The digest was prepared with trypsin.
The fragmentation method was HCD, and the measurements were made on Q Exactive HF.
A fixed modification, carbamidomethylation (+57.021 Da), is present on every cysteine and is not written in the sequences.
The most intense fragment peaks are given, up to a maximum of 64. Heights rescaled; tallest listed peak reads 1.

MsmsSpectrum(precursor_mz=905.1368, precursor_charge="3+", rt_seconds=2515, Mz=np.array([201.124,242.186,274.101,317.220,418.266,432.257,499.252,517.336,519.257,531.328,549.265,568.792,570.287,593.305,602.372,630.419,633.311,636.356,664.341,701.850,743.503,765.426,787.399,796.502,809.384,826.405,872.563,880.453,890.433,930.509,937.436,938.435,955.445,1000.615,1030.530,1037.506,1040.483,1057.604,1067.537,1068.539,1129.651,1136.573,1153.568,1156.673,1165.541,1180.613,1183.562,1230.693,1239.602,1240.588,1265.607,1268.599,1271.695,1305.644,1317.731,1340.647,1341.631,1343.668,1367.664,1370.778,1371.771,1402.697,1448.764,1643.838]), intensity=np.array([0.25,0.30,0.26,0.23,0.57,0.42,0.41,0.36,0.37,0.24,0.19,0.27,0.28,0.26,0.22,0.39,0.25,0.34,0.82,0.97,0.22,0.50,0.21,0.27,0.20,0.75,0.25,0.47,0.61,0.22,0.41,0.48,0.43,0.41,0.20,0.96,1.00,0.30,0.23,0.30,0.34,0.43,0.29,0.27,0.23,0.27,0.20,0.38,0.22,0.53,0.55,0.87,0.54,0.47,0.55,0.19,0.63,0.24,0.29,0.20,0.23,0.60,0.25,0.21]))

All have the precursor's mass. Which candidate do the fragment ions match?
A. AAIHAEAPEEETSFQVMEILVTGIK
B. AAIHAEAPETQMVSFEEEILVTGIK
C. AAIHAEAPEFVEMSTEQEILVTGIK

Selected: C, AAIHAEAPEFVEMSTEQEILVTGIK.

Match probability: 90%
Peak identities: 317.22 (y3), 418.27 (y4), 517.34 (y5), 630.42 (y6), 743.50 (y7), 1000.62 (y9), 1129.65 (y10), 1230.69 (y11), 1317.73 (y12), 1448.76 (y13), 593.31 (b6), 664.34 (b7), 890.43 (b9), 1037.51 (b10), 519.26 (b10(2+)), 1136.57 (b11), 568.79 (b11(2+)), 1265.61 (b12), 633.31 (b12(2+)), 242.19 (y2-18), 201.12 (y4-17(2+))